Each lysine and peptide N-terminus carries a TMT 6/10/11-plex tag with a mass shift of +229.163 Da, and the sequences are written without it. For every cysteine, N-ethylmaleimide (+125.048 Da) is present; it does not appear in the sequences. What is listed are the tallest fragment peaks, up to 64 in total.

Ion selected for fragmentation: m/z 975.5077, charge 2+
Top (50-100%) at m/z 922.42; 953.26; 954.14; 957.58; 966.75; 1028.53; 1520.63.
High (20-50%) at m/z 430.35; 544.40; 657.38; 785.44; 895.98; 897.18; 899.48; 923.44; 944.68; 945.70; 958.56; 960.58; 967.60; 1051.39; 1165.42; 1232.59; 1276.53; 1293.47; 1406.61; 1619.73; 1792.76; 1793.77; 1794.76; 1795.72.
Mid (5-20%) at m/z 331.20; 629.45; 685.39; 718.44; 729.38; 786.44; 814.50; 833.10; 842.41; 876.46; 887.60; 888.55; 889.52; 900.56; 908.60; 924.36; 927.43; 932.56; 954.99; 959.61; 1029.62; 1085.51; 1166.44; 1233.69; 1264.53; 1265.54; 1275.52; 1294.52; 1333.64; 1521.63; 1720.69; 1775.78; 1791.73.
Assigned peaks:
331.20,b1
430.35,b2
544.40,b3
629.45,a4
657.38,b4
718.44,y5
785.44,b5
786.44,b5 iso1
899.48,b6
900.56,b6 iso1
922.42,y7
923.44,y7 iso1
966.75,p-H2O²⁺
1028.53,b7
1029.62,b7 iso1
1051.39,y8
1085.51,b8
1165.42,y9
1166.44,y9 iso1
1232.59,b9
1233.69,b9 iso1
1275.52,y10-H2O
1276.53,y10-NH3
1293.47,y10
1294.52,y10 iso1
1333.64,b10
1406.61,y11
1520.63,y12
1521.63,y12 iso1
1619.73,y13
1775.78,b13
Call: TVNLQNEGFTCTIR
Certainty: high
Elemental formula: C81[13C]4H137N22[15N]O27S
Calculated mass: 1948.9880 Da
Mass error: +6.6 ppm
Protein match: Teneurin-4 (Tenm4, Q3UHK6)
Location: 2045-2058

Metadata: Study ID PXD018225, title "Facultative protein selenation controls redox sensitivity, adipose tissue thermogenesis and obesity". The sample derives from Mus musculus. The sample was digested using trypsin. The instrument in this experiment was LTQ Orbitrap Velos; ions were fragmented by CID. Fragments were measured at unit resolution, so match them within 0.5 m/z.